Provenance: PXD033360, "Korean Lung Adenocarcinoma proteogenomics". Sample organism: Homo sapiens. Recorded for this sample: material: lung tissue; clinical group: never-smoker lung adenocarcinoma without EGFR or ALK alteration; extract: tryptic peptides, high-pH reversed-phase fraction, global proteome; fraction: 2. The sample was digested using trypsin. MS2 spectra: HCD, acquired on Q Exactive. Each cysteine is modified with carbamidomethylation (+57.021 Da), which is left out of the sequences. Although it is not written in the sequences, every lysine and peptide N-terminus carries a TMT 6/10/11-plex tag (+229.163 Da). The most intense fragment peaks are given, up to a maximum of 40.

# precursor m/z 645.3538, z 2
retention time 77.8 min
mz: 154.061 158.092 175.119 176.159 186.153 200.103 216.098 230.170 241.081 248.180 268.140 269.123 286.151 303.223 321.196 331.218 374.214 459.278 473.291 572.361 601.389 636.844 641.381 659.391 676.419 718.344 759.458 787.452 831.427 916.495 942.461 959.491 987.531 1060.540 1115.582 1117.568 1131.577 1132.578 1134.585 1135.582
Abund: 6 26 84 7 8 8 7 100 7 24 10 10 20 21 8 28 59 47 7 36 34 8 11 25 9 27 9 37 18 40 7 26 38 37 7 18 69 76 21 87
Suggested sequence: TQLSQEAQR (99%)
Theoretical neutral mass: 1288.6938 Da
Mass error: -0.6 ppm
Bonds covered: 8 of 8
Organism: Homo sapiens
Measured neutral mass: 1288.693 Da
Specificity: one end was not made by the enzyme
Residues the ladder does not order: none
Identified fragments: 158.092 = y1-NH3, 175.119 = y1, 200.103 = internal AQ, 216.098 = internal SQ, 230.170 = tag ion, 286.151 = y2-NH3, 303.223 = a1, 331.218 = b1, 374.214 = y3, 459.278 = b2, 572.361 = b3, 636.844 = precursor-NH3++, 641.381 = b4-H2O, 659.391 = b4, 718.344 = y6, 759.458 = a5, 787.452 = b5, 831.427 = y7, 916.495 = b6, 942.461 = y8-NH3, 959.491 = y8, 987.531 = b7, 1115.582 = b8